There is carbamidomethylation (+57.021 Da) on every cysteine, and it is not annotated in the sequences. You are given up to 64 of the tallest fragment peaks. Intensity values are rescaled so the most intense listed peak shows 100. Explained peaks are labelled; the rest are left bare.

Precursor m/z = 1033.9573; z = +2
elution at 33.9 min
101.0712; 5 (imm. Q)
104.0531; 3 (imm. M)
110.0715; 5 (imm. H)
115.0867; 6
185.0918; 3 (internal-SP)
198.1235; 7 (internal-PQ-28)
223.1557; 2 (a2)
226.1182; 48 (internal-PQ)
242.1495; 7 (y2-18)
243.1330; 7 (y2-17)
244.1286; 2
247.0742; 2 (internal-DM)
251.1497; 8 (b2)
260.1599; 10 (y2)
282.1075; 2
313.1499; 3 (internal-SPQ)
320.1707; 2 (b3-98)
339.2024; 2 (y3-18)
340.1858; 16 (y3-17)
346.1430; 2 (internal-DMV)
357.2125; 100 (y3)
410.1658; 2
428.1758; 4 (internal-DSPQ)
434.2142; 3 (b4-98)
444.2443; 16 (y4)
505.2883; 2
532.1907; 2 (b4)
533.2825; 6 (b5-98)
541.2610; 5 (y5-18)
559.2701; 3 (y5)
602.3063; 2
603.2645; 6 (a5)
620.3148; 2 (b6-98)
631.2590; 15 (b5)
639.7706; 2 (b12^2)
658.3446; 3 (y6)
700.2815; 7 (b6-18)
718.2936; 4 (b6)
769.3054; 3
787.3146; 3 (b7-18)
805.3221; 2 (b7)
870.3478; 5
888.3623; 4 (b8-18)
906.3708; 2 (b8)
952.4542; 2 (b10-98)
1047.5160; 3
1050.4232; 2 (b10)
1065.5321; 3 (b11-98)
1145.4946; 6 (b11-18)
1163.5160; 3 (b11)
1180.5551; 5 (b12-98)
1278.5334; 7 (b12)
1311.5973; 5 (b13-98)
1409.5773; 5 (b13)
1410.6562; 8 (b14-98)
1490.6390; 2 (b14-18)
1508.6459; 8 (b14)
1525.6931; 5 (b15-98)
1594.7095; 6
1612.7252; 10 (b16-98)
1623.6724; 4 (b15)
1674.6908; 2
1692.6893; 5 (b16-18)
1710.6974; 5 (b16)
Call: HLS[+79.9663]NVSSTGSIDMVDSPQL
Confidence: 0.99
Formula: C82H136N23O35PS
Calculated monoisotopic mass: 2065.9028 Da
Cleavages seen: 14 of 18
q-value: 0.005
Source protein: Microtubule-associated protein tau (MAPT, P10636)
Termini: one end was not made by the enzyme

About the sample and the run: This one is from Homo sapiens. Protein digestion was performed with trypsin. Run on Q Exactive.